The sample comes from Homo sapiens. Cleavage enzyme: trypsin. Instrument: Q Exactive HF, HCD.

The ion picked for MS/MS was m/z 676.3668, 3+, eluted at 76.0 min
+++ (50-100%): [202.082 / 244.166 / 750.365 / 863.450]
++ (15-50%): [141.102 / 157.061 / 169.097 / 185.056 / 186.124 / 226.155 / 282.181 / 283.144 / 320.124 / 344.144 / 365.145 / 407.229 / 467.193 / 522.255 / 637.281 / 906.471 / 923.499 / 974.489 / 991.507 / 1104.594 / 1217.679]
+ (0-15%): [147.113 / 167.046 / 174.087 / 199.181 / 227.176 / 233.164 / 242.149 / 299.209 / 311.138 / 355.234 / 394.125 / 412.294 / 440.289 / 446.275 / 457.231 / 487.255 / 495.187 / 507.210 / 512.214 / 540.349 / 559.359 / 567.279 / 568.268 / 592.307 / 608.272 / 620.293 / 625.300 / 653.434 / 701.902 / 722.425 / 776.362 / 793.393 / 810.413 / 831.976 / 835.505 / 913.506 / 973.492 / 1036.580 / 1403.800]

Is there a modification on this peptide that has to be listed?
Yes, the peptide bears carbamidomethylation on K6.

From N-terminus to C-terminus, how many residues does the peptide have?
16 residues.

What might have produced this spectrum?
SNYFLK[Carbamidomethyl]IIQLLDDYPK
Est. probability: 0.90
Runners-up: -

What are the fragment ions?
y1 147.113, y2 244.166, y3 407.229, y4 522.255, y5 637.281, y6 750.365, y7 863.450, y8 991.507, y9 1104.594, y10 1217.679, y11 2+ 701.902, y13 2+ 831.976, y14 2+ 913.506, b2 202.082, b3 365.145, b4 512.214, b5 625.300, b6 810.413, b7 923.499, b8 1036.580, y2-H2O 226.155, y8-H2O 973.492, y8-NH3 974.489, y8-H2O 2+ 487.255, b2-NH3 185.056, b4-NH3 495.187, b5-NH3 608.272, b6-NH3 793.393, b7-NH3 906.471, a2 174.087, int II-CO 199.181, int II 227.176, int IQ 242.149, int YF-CO 283.144, int LK[Carbamidomethyl] 299.209, int YF 311.138, int LDD 344.144, int IIQ 355.234, int DDY 394.125, int LK[Carbamidomethyl]I 412.294, int FLK[Carbamidomethyl] 446.275, int LLDD 457.231, int LDDY 507.210, int K[Carbamidomethyl]IIQ 540.349, int FLK[Carbamidomethyl]I 559.359